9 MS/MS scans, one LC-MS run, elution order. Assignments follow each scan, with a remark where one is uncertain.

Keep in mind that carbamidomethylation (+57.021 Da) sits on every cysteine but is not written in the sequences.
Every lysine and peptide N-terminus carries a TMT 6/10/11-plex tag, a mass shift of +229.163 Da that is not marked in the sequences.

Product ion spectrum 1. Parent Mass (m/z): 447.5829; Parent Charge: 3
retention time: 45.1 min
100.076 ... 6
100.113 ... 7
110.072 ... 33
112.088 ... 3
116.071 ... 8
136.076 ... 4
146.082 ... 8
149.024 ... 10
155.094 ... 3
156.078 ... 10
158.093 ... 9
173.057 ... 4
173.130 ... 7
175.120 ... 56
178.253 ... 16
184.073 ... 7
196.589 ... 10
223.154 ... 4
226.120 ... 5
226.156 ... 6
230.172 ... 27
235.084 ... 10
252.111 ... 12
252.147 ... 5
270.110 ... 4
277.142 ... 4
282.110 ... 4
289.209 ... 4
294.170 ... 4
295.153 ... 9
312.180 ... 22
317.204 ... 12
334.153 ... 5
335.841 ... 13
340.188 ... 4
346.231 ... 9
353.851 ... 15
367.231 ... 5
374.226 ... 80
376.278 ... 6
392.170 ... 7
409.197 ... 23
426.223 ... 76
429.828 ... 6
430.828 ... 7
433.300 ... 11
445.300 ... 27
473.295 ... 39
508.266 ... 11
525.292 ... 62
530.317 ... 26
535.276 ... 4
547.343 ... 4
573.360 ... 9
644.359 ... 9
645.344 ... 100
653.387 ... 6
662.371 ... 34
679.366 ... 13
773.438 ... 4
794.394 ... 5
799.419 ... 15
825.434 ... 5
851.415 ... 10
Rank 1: not identified

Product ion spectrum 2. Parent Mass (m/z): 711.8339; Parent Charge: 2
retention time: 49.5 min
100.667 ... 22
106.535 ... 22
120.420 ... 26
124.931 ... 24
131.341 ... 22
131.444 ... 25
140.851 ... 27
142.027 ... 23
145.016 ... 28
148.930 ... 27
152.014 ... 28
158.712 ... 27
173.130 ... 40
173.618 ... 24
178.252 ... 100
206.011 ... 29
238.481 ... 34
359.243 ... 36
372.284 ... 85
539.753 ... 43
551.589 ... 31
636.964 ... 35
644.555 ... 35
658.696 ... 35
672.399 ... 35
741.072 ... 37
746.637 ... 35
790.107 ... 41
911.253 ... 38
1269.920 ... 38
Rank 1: none found

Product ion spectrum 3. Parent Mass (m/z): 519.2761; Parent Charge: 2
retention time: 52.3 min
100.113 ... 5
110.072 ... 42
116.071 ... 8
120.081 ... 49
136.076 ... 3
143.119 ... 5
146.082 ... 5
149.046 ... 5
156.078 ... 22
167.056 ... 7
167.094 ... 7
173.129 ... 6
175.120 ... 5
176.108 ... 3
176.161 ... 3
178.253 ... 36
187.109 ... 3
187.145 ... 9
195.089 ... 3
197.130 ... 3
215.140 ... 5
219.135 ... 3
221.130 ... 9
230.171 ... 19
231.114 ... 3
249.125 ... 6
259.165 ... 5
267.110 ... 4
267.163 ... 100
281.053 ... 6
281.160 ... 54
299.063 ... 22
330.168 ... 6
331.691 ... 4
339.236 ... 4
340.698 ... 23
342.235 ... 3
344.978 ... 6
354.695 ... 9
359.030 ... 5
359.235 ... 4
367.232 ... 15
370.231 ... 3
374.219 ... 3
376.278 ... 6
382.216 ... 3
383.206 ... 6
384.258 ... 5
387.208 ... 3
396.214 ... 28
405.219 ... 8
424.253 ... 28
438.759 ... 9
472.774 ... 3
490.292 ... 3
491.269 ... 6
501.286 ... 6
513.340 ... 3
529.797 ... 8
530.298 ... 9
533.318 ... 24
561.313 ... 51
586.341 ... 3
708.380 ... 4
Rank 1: unassigned

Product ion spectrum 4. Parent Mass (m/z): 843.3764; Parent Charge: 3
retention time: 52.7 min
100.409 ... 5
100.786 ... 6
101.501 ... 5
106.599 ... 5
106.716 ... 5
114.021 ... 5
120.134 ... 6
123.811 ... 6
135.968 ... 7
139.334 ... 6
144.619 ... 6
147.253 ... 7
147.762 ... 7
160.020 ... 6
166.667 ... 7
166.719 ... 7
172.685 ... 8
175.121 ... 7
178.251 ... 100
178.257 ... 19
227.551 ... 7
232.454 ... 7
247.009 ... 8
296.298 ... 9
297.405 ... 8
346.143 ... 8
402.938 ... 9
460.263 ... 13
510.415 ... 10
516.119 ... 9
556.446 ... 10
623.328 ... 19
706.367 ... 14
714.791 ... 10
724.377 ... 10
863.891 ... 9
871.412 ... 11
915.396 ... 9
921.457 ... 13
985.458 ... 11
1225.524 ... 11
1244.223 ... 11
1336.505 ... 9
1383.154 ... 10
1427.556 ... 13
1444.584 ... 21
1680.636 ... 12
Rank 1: ETYTM(ox)NVPASCNANNCHSGR, 0.90
Modified residues: oxidation on M5; Precursor error: +9.2 ppm
Assignments:
175.12: y1
460.26: b2
623.33: b3
706.37: b4-H2O
724.38: b4
871.41: b5
915.40: y8
921.46: b6-CH4SO
985.46: b6
1427.56: y13-NH3
1444.58: y13

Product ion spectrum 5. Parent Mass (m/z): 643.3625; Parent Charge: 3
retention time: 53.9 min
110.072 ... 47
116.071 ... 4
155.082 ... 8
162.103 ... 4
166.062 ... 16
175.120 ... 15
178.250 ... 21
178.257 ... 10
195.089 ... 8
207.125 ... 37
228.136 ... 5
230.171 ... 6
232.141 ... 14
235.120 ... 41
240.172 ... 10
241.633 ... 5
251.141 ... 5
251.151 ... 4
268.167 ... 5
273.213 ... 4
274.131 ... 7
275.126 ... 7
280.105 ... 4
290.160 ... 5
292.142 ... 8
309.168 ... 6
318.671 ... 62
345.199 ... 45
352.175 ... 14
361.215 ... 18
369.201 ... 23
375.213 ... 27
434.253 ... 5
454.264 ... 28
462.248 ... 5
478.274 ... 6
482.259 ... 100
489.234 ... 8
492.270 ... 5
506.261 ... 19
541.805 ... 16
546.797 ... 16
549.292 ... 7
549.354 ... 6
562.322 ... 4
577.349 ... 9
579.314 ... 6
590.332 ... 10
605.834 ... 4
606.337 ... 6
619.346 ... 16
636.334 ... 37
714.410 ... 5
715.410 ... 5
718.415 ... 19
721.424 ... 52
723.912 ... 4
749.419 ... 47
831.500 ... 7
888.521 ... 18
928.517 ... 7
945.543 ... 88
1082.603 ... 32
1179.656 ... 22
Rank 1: DHPGLPHGGLVIHHGR, 0.99
Modified residues: only the fixed ones; Precursor error: +8.5 ppm
Assignments:
110.07: imm H
155.08: internal-PG
175.12: y1
195.09: internal-HG
207.13: internal-HP-CO
228.14: internal-GGL
230.17: whole tag
232.14: y2
235.12: internal-HP
241.63: b2++
251.15: internal-IH
268.17: internal-PGL
275.13: internal-HH
290.16: b3++
292.14: internal-HPG
318.67: b4++
345.20: b1
352.18: y3-NH3
369.20: y3
375.21: b5++
454.26: a2
462.25: internal-PHGGL
482.26: b2
489.23: y4-NH3
492.27: b7++
506.26: y4
541.81: y10++
549.29: b9++
579.31: b3
590.33: y11++
605.83: b10++
619.35: y5
636.33: b4
718.42: y6
721.42: a5
723.91: y14++
749.42: b5
831.50: y7
888.52: y8
928.52: y9-NH3
945.54: y9
1082.60: y10
1179.66: y11

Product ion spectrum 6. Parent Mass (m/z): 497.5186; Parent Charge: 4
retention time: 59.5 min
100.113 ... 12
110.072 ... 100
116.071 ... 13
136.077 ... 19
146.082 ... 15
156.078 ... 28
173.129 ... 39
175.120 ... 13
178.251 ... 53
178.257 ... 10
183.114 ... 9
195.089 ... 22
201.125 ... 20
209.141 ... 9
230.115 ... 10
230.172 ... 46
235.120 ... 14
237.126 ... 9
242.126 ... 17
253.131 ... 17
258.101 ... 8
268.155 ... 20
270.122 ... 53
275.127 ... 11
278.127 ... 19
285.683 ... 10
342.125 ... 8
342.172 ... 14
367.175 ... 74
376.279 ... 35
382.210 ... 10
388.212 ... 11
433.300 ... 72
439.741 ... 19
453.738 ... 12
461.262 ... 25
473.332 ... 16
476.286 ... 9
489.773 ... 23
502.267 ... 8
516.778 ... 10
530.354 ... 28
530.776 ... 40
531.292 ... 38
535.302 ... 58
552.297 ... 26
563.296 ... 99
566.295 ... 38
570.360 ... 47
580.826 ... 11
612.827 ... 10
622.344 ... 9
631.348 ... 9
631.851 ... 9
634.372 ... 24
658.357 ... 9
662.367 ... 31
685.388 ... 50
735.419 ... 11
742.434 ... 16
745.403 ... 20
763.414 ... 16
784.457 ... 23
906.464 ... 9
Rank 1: unassigned

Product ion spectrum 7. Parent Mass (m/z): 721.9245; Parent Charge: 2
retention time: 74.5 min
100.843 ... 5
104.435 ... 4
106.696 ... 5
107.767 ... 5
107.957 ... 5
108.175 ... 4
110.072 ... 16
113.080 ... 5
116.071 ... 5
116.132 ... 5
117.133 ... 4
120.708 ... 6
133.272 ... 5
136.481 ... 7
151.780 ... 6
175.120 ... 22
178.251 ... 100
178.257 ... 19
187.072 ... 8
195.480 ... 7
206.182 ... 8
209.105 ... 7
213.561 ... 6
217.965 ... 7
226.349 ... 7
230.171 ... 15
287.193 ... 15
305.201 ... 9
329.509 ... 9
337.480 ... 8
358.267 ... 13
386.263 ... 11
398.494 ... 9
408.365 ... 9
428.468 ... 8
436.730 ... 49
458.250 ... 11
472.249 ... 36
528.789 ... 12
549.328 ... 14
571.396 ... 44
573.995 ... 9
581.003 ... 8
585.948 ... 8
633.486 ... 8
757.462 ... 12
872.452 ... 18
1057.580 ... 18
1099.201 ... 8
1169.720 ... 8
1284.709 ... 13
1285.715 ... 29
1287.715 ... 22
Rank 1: GVYHADALVIR, 0.99
Modified residues: only the fixed ones; Precursor error: +6.9 ppm
Assignments:
110.07: imm H
175.12: y1
230.17: whole tag
287.19: b1
358.27: a2
386.26: b2
436.73: b6++
472.25: b7++
528.79: b8++
549.33: b3
571.40: y5
757.46: y7
872.45: b6
1057.58: y9

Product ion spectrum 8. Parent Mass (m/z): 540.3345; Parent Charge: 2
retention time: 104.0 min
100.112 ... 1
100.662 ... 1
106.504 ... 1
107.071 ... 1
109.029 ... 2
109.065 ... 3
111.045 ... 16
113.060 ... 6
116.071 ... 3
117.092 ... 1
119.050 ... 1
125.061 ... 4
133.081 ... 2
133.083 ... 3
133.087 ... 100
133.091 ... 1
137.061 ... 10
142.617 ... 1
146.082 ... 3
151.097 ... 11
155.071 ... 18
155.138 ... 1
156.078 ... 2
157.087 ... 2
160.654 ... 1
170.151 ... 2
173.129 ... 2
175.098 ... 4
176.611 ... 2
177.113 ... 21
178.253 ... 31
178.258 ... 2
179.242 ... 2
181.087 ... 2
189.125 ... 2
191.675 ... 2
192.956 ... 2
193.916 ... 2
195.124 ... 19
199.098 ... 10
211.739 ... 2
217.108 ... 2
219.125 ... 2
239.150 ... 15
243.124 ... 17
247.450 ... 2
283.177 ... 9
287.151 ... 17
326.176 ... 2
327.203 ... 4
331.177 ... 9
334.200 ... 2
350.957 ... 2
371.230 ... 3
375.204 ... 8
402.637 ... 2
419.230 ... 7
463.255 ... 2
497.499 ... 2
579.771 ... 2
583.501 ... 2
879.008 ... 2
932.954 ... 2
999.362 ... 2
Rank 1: unknown

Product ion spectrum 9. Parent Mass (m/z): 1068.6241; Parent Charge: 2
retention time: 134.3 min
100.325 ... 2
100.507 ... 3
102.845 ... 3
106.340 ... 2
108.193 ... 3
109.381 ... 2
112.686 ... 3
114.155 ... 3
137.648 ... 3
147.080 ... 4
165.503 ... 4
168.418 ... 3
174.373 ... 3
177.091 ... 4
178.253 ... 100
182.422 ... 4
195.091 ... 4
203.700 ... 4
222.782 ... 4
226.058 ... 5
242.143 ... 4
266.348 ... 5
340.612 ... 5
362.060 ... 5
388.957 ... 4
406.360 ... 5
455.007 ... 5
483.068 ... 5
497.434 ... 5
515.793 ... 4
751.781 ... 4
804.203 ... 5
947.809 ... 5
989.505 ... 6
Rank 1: not identified

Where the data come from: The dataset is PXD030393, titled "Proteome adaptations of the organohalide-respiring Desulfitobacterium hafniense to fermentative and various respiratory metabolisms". organism=Desulfitobacterium hafniense DCB-2. Recorded for this sample: strain: DCB-2; material: cells; extract: OFF-Gel peptide fraction; fraction: 10. Proteins were cut into peptides with trypsin. The fragmentation method was HCD, and the measurements were made on Orbitrap Fusion Lumos.